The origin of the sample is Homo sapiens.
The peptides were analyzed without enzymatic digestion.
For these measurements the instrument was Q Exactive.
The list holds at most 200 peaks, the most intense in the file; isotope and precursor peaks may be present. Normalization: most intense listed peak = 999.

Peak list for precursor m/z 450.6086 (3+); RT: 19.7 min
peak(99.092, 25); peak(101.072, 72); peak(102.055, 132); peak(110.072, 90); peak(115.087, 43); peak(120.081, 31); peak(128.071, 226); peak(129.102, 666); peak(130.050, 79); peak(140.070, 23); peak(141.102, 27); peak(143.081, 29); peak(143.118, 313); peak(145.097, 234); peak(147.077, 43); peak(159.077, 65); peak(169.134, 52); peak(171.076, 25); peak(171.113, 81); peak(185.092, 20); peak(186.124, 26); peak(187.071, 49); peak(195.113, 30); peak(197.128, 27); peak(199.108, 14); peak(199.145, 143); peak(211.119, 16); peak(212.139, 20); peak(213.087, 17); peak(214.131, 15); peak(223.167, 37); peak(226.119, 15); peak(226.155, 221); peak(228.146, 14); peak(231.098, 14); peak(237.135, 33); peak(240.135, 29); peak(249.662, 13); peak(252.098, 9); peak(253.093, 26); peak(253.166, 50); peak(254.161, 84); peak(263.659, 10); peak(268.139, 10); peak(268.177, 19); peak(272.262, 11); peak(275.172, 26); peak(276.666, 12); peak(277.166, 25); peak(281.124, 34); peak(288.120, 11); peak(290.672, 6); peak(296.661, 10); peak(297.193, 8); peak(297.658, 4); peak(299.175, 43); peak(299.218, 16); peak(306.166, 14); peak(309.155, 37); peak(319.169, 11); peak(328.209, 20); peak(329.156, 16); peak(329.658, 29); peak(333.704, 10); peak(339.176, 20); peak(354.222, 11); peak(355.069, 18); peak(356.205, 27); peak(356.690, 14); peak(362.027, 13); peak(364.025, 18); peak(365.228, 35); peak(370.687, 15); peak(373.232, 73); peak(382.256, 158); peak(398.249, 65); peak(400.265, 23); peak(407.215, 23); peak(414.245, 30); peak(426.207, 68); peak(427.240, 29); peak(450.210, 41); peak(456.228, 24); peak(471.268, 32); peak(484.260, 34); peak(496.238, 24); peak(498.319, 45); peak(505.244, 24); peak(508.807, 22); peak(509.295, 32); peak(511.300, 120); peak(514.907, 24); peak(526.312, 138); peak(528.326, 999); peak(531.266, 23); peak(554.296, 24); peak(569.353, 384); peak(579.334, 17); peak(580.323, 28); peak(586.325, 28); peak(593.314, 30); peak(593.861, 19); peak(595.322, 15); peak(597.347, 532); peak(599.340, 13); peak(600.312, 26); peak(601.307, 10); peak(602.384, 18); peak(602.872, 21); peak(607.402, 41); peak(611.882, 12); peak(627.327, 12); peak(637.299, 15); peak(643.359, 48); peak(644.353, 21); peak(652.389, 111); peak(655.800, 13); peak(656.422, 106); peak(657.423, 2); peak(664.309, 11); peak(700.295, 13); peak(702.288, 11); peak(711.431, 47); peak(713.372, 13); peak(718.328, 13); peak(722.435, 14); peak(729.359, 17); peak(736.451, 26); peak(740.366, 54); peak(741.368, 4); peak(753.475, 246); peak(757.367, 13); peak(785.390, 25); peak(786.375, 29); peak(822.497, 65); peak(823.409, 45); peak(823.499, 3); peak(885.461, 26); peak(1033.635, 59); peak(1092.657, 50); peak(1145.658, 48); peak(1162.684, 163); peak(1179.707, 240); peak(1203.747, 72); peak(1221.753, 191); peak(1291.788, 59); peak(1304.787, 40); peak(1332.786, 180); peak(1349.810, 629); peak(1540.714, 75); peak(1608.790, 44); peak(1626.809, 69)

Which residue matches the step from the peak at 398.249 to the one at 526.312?
With a residue mass of 128.059, glutamine (Q) matches the gap of 128.063.

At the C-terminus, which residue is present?
It is glutamine (Q).

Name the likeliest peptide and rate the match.
- GLARQAPKPRKQ [firm]

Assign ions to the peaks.
imm. Q at 101.072; y1-NH3 at 130.050; a2 at 143.118; y1 at 147.077; b2 at 171.113; b5²⁺ at 263.659; y2 at 275.172; int. APK at 297.193; b6²⁺ at 299.175; int. ARQ at 356.205; int. KPR at 382.256; b4 at 398.249; y3-NH3 at 414.245; int. ARQA at 427.240; a5 at 498.319; y4-NH3 at 511.300; b5 at 526.312; y4 at 528.326; a6 at 569.353; b6-H2O at 579.334; b6-NH3 at 580.323; b11-NH3²⁺ at 593.861; b6 at 597.347; int. PKPRK at 607.402; y5 at 656.422; y5 13C at 657.423; y6-NH3 at 736.451; y6 at 753.475; b8 at 822.497; b8 13C at 823.499; y10-NH3 at 1162.684; y10 at 1179.707; b11 at 1203.747; precursor at 1349.810